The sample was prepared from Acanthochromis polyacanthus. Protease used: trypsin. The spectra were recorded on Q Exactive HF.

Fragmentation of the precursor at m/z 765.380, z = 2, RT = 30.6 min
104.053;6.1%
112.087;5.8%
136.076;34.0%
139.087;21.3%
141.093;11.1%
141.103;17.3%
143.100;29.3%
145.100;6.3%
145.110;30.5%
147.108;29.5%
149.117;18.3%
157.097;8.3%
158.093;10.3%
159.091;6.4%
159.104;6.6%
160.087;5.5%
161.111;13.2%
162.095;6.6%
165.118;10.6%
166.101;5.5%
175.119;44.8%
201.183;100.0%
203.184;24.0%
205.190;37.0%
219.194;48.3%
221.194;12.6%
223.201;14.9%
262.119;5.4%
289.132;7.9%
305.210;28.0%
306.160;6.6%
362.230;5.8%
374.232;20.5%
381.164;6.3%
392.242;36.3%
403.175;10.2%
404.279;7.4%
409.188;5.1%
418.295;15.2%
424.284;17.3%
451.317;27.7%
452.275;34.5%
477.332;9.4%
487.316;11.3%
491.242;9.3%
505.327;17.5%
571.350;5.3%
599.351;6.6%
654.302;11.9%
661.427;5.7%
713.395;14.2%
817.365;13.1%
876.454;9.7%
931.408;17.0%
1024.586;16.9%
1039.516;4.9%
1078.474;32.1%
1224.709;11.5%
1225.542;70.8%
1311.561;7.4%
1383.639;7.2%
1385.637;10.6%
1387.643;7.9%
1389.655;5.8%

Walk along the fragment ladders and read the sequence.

Precursor: m/z 765.380; charge: 2+; neutral mass: 1528.745 Da.

y series, read from the C-terminus, starting from water plus a proton (19.018):
y1 175.119: +156.101 = R
y2 306.160: +131.041 = M
y4 491.242: +185.082 = a gap consistent with A + N, or G + Q
y5 654.302: +163.060 = Y
y6 817.365: +163.063 = Y
y7 931.408: +114.043 = N
y8 1078.474: +147.066 = F
Final y -> MH+: 451.28 = F with the terminal +304.21

The b series goes from the N-terminus, and its starting value is a proton (1.007):
b1 452.275: +451.268 = F with the terminal +304.21
b2 599.351: +147.076 = F
b3 713.395: +114.044 = N
b4 876.454: +163.059 = Y
b5 1039.516: +163.062 = Y

Partial sequence: [iTRAQ8plex]-FFNYY[185.082 Da]MR.

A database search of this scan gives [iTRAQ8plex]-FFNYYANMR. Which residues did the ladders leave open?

Gap 185.082 -> AN (185.080)
Its calculated mass is 1528.744 Da, and the precursor gives 1528.745.

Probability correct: 99%
Fragment matches: 175.119: y1, 306.160: y2, 491.242: y4, 654.302: y5, 817.365: y6, 409.188: y6^2+, 931.408: y7, 1078.474: y8, 452.275: b1, 599.351: b2, 713.395: b3, 876.454: b4, 1039.516: b5, 158.093: y1-NH3, 289.132: y2-NH3, 403.175: y3-NH3, 424.284: a1, 571.350: a2, 104.053: M immonium, 112.087: R-NH3 immonium, 136.076: Y immonium, 305.210: cleaved tag